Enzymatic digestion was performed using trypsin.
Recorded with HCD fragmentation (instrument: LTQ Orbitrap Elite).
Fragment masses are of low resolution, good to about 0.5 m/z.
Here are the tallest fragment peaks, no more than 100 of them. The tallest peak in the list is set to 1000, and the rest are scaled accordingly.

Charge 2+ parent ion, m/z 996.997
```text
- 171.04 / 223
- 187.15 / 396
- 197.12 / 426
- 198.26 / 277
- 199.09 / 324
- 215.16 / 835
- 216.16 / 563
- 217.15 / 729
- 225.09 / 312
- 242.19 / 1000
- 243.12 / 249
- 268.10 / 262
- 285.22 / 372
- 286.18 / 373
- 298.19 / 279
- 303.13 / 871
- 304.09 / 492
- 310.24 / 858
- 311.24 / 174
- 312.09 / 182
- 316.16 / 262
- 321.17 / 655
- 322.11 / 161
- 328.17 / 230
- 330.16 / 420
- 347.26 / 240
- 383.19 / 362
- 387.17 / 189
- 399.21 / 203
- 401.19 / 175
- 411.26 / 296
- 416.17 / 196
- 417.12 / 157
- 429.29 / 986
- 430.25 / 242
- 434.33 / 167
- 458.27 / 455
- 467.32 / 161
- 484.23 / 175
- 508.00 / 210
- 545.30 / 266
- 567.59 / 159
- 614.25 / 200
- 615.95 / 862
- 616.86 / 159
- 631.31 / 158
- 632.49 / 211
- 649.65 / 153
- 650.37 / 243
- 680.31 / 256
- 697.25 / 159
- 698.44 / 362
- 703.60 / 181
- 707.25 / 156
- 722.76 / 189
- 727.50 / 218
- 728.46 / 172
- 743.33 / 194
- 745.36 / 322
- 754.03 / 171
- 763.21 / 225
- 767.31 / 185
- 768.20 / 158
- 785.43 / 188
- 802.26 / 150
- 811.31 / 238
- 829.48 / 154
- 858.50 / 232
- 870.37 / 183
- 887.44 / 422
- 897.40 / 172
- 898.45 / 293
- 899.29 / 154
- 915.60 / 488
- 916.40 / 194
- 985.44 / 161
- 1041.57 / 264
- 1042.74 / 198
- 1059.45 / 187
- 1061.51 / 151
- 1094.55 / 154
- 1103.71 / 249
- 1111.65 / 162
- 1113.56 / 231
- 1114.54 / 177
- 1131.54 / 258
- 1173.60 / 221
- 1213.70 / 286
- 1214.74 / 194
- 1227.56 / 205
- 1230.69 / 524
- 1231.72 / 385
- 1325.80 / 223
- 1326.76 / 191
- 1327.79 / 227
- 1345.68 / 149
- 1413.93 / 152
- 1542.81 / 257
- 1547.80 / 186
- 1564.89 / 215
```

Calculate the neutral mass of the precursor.
1991.979 Da, obtained as 2 × (m/z − 1.00728).

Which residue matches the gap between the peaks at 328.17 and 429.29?
A difference of 101.12 is observed; it matches threonine (T), residue mass 101.05.

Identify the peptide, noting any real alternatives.
ITLTPNGNTFNGISELQSS (0.99)

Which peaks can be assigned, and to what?
y3 at 321.17, y4 at 434.33, y6 at 650.37, y7 at 763.21, y15 at 1564.89, b2 at 215.16, b3 at 328.17, b4 at 429.29, b7 at 697.25, b8 at 811.31, b10 at 1059.45, b11 at 1173.60, b12 at 1230.69, y4-H2O at 416.17, y5-H2O at 545.30, b2-H2O at 197.12, b3-H2O at 310.24, b4-H2O at 411.26, b7-NH3 at 680.31, b10-H2O at 1041.57, b12-NH3 at 1213.70, b13-H2O at 1325.80, b15-NH3 at 1542.81, a2 at 187.15, b4 iso1 at 430.25, b10-H2O iso1 at 1042.74, b12-NH3 iso1 at 1214.74, b12 iso1 at 1231.72, b13-H2O iso1 at 1326.76

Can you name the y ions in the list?
y3, y4, y6, y7 and y15.

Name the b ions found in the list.
b2, b3, b4, b7, b8, b10, b11 and b12.

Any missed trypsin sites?
No, none.